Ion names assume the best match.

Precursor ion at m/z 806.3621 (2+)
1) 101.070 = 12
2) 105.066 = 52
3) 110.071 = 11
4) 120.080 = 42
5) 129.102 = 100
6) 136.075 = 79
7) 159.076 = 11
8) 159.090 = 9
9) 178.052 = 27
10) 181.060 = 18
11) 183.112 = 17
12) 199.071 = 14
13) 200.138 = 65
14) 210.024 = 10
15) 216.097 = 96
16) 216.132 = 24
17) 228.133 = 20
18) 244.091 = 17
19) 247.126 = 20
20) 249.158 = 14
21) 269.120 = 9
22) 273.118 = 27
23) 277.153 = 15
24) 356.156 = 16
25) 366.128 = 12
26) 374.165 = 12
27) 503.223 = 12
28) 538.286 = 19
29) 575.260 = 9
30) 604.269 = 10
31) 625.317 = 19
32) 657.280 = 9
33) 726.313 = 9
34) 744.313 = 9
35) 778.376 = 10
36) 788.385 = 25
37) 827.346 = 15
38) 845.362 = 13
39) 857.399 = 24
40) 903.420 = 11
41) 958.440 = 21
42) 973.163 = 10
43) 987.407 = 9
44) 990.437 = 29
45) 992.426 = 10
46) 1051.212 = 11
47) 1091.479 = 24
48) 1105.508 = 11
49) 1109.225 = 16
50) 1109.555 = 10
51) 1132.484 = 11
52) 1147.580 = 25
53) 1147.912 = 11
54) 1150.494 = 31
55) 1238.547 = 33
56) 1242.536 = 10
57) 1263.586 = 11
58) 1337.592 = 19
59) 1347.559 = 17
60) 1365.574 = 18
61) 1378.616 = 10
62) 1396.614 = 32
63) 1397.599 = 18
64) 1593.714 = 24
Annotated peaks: 247.126: y2+ +LD | 538.286: y4+ +KY | 625.317: y5+ +S | 788.385: y6+ +Y | 903.420: y7+ +D | 990.437: y8+ +S | 1091.479: y9+ +T | 1238.547: y10+ +F | 1396.614: y12+ +GT | 216.097: b2+ +SQ | 273.118: b3+ +G | 374.165: b4+ +T | 987.407: b9+ | 1365.574: b12+ +SKY | 1378.616: y12-H2O+ | 199.071: b2-NH3+ | 356.156: b4-H2O+ | 503.223: b5-H2O+ | 604.269: b6-H2O+ | 1347.559: b12-H2O+ | 1337.592: a12+ | 159.076: internal GT | 216.132: internal SK | 249.158: internal YL-CO | 277.153: internal YL | 366.128: internal SDY | 101.070: Q immonium | 120.080: F immonium | 136.075: Y immonium
Best hit: SQGTFTSDYSKYLD - 99%
Modifications: none | Chemical formula: C71H102N16O27 | Matched intensity: 50% | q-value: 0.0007 | Residues the ladder does not order: S1-Q2, K11-Y12, L13-D14

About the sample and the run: Species in the dataset: Homo sapiens and Mus musculus. Proteolytic digestion was not part of the sample preparation. Instrument for these spectra: Q Exactive.